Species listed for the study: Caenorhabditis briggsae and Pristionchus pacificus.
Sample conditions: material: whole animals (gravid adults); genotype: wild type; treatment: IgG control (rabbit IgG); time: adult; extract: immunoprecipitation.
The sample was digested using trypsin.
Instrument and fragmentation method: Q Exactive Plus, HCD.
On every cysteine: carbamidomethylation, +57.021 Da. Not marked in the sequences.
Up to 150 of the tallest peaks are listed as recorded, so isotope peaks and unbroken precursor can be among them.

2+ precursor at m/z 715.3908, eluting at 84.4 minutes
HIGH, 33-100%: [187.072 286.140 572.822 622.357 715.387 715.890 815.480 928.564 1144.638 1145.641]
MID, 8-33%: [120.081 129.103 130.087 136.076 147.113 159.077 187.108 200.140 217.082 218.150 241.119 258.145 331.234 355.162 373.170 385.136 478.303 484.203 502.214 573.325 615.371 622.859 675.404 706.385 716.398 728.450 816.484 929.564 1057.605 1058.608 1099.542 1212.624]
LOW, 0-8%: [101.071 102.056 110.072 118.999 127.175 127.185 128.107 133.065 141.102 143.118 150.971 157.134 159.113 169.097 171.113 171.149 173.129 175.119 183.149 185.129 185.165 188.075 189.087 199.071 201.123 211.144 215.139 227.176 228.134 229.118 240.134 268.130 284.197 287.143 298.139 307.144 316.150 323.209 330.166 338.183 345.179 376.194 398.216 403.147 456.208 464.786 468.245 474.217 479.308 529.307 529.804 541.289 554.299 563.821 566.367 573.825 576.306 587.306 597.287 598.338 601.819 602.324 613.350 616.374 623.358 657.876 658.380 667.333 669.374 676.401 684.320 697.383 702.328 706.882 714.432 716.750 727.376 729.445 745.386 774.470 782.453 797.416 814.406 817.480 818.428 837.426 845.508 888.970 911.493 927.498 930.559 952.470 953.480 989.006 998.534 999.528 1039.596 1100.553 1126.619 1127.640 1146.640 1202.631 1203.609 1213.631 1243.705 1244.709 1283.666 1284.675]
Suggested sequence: DAVSELSLHFLAK - almost certain
Mods: none; Theoretical neutral mass: 1428.7613 Da; Source protein: T-complex protein 1 subunit delta (WBGene00100829, A0A2A6D417); Organism: Pristionchus pacificus; Order taken from the database: L8-H9
Peaks accounted for: 102.056: imm(E); 110.072: imm(H); 120.081: imm(F); 129.103: y1-18; 130.087: y1-17; 143.118: internal AV-28; 147.113: y1; 157.134: internal LA-28; 159.077: a2; 159.113: internal VS-28; 169.097: internal VS-18; 171.113: internal AV; 185.129: internal LA; 187.072: b2; 187.108: internal VS; 188.075: b2 13C; 189.087: internal SE-28; 199.071: internal SE-18; 200.140: y2-18; 201.123: y2-17; 217.082: internal SE; 218.150: y2; 258.145: a3; 268.130: b3-18; 286.140: b3; 287.143: b3 13C; 298.139: internal VSE-18; 316.150: internal VSE; 330.166: internal SEL; 331.234: y3; 338.183: internal SLH; 345.179: a4; 355.162: b4-18; 373.170: b4; 398.216: internal LHF; 464.786: y8(2+); 474.217: a5; 478.303: y4; 479.308: y4 13C; 484.203: b5-18; 502.214: b5; 529.307: y9(2+); 529.804: y9(2+) 13C; 563.821: y10-18(2+); 572.822: y10(2+); 573.325: y10(2+) 13C; 573.825: y10(2+) 13C2; 597.287: b6-18; 598.338: y5-17; 613.350: y11-18(2+); 622.357: y11(2+); 622.859: y11(2+) 13C; 623.358: y11(2+) 13C2; 657.876: y12(2+); 658.380: y12(2+) 13C; 684.320: b7-18; 702.328: b7; 706.385: parent-18(2+); 706.882: parent-18(2+) 13C; 715.387: parent(2+); 715.890: parent(2+) 13C; 716.398: parent(2+) 13C2; 728.450: y6; 815.480: y7; 816.484: y7 13C; 928.564: y8; 929.564: y8 13C; 952.470: b9; 953.480: b9 13C; 1039.596: y9-18; 1057.605: y9; 1058.608: y9 13C; 1099.542: b10; 1100.553: b10 13C; 1126.619: y10-18; 1144.638: y10; 1145.641: y10 13C; 1146.640: y10 13C2; 1212.624: b11; 1213.631: b11 13C; 1243.705: y11; 1244.709: y11 13C; 1283.666: b12; 1284.675: b12 13C